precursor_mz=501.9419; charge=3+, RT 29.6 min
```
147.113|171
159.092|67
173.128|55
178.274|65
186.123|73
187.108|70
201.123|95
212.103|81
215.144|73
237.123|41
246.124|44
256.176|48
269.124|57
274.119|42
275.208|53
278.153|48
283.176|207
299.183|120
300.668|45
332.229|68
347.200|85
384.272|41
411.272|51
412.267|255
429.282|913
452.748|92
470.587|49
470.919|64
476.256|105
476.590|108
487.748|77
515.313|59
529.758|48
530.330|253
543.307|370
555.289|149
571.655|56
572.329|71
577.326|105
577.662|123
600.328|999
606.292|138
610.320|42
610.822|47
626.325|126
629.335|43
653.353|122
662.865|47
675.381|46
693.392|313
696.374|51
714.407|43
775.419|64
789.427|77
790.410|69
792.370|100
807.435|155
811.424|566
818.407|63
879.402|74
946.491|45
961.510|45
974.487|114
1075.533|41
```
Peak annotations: y1 at 147.113, y2 at 275.208, y3 at 332.229, y4 at 429.282, y4²⁺ at 215.144, y5 at 530.330, y6 at 693.392, y6²⁺ at 347.200, y7 at 807.435, y8²⁺ at 452.748, y9 at 961.510, b2 at 299.183, b3 at 412.267, b4 at 543.307, b5 at 600.328, b5²⁺ at 300.668, b7 at 811.424, b8 at 974.487, b8²⁺ at 487.748, b9 at 1075.533, y4-H2O at 411.272, y6-H2O at 675.381, y7-H2O at 789.427, y7-NH3 at 790.410, b9-NH3²⁺ at 529.758, a3 at 384.272, a4 at 515.313, a5 at 572.329, a8 at 946.491, internal GK at 186.123, internal PN at 212.103, internal GPN at 269.124, internal PGK at 283.176
Sequence: (+43.01)-VRIMGPNYTPGKK
Probability correct: 0.85
Modified residues: carbamylation on the N-terminus
Chemical formula: C66H110N20O18S
Mass error: +0.7 ppm
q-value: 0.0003
Residues whose order the peaks leave open: V1-R2

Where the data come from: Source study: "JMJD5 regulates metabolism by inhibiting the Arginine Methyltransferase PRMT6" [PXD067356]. Organisms in this study: Homo sapiens and Mus musculus. Sample conditions: genotype: JMJD5 catalytically dead mutant. The sample was digested using trypsin. The fragmentation method was HCD, and the measurements were made on Orbitrap Fusion Lumos.